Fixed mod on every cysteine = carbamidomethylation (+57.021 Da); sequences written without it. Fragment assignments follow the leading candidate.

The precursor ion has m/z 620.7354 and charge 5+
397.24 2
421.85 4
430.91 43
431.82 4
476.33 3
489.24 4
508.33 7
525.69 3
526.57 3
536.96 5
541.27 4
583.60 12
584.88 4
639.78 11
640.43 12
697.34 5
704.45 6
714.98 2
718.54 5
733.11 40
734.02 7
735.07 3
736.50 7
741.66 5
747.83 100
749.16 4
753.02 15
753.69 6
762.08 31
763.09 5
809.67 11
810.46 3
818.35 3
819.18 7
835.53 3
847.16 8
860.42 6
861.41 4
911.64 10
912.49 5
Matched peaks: nothing assigned
Best match: no reliable match

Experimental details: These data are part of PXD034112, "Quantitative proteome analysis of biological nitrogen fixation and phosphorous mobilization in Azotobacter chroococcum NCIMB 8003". Sample details: organism: Azotobacter chroococcum; strain: NCIMB 8003; material: cells. Digestion protease: trypsin. Measured on Orbitrap Fusion (CID). Fragment m/z values are accurate only to about 0.5.